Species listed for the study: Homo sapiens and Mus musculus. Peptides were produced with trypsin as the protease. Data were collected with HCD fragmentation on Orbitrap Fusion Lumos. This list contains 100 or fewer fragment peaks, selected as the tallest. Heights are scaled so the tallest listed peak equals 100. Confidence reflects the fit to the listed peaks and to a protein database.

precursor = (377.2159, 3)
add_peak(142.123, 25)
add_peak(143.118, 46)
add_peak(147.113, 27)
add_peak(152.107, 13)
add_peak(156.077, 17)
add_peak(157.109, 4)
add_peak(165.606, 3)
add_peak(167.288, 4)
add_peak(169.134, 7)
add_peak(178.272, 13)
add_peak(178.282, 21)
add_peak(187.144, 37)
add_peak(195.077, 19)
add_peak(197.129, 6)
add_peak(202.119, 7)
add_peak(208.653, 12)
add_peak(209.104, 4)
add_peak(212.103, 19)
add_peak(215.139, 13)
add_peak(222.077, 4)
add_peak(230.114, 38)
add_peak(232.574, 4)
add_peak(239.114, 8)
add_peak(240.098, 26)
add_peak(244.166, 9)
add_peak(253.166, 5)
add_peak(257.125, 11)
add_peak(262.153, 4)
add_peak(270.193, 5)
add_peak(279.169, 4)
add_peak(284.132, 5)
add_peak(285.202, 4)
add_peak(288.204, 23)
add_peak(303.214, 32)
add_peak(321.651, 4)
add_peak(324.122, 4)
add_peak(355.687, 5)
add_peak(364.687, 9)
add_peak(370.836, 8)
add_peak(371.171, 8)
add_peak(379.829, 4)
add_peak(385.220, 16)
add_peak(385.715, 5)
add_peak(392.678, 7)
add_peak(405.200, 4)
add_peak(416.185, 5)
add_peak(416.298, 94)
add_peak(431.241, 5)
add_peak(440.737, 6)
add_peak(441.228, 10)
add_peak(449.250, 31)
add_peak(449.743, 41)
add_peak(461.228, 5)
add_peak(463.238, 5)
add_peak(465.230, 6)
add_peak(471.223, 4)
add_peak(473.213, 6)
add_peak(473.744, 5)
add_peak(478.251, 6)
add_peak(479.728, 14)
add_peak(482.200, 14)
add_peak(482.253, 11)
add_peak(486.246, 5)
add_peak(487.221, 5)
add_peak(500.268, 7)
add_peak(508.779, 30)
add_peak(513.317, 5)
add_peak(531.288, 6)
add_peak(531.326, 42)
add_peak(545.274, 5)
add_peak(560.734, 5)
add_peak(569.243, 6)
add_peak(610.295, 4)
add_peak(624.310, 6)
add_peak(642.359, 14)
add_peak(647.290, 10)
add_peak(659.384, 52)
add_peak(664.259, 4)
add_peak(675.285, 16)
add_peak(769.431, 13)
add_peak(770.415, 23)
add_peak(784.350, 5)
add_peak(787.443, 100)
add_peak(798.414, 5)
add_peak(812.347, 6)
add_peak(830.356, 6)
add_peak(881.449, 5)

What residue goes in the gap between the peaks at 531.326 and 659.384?
A difference of 128.058 is observed; it matches glutamine (Q), residue mass 128.059.

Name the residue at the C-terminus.
K, that is, lysine.

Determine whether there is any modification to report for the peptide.
No modifications to list.

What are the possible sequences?
LTQQQDIRK
Est. probability: 99%

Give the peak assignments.
y1+ (147.11), y2+ (303.21), y3+ (416.30), y3++ (208.65), y4+ (531.33), y5+ (659.38), y6+ (787.44), y8++ (508.78), b2+ (215.14), y2-H2O+ (285.20), y4-H2O+ (513.32), y5-NH3+ (642.36), y6-H2O+ (769.43), y6-NH3+ (770.42), y6-H2O++ (385.22), y6-NH3++ (385.72), y7-H2O++ (449.25), y7-NH3++ (449.74), y8-NH3++ (500.27), b2-H2O+ (197.13), a2+ (187.14), internal TQ-CO (202.12), internal TQ-H2O (212.10), internal TQ (230.11), internal QQ (257.13), internal IR (270.19)

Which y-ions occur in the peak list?
y1, y2, y3, y4, y5, y6 and y8.

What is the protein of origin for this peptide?
Ewing's tumor-associated antigen 1 (ETAA1, Q9NY74, Homo sapiens), residues 620 to 628.

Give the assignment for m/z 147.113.
Ion y1+ is the peak at m/z 147.113: the last residue (K), charge 1+.